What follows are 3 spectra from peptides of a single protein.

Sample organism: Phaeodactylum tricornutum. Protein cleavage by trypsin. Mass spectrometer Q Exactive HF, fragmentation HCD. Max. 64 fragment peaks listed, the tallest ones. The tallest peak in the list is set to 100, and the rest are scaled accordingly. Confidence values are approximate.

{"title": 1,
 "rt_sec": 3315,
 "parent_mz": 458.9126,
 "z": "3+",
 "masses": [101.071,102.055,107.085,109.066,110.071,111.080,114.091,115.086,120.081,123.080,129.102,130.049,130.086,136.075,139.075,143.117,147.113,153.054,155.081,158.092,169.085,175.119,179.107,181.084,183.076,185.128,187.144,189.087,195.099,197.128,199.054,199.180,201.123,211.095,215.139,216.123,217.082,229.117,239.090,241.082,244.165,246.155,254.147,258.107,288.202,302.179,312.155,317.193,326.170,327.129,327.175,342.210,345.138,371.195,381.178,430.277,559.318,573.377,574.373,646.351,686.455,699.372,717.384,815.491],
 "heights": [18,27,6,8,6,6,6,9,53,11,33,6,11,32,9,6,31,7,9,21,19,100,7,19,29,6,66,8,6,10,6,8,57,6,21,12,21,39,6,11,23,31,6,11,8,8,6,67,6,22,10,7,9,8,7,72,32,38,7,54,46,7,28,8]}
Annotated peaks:
175.119,y1
430.277,y4
317.193,y3
187.144,a2
646.351,y6
559.318,y5
246.155,y2
717.384,y7
102.055,imm E
327.129,QES-H2O internal
158.092,y1-NH3
215.139,b2
101.071,imm Q
197.128,b2-H2O
345.138,QES internal
371.195,LQE internal
699.372,y7-H2O
326.170,b3-NH3
Interpretation: TLQESVASELAAR, probability 99%

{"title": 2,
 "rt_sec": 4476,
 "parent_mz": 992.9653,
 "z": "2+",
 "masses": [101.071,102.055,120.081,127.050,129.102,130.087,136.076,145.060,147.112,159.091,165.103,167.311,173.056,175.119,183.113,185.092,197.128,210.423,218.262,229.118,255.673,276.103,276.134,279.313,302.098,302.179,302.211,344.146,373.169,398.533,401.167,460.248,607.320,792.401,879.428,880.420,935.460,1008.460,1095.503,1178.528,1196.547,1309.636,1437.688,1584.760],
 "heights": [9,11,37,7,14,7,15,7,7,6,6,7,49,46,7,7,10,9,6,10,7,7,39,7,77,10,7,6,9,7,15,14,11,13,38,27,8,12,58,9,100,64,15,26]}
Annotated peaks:
1196.547,y11
302.098,b3
1309.636,y12
1095.503,y10
173.056,b2
175.119,y1
276.134,FQ internal
879.428,y8
120.081,imm F
1584.760,y14
1437.688,y13
401.167,b4
460.248,y4
792.401,y7
1008.460,y9
607.320,y5
102.055,imm E
229.118,EV internal
1178.528,y11-H2O
101.071,imm Q
373.169,a4
145.060,a2
344.146,DEV internal
Interpretation: GDEVFQLTSESGQFGVER, probability 99%

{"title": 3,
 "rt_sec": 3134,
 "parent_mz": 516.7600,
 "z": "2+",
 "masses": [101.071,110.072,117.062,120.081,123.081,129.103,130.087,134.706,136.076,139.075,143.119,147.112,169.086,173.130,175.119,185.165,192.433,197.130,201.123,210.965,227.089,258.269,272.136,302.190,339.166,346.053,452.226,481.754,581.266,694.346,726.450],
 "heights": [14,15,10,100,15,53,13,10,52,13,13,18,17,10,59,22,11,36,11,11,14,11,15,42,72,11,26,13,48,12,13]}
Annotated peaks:
339.166,b3
175.119,y1
136.076,imm Y
581.266,y4
197.130,a2
452.226,y3
272.136,y2-NH3
101.071,imm Q
694.346,y5
Interpretation: [Gln->pyro-Glu]-QLNLEYNR, probability 95%

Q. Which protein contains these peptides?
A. ATP synthase gamma chain, chloroplastic (ATPC, Q41075).

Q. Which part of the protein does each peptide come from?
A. GDEVFQLTSESGQFGVER (256-273), TLQESVASELAAR (313-325), QLNLEYNR (342-349).

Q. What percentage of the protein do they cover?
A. 39 out of 370 residues (11%).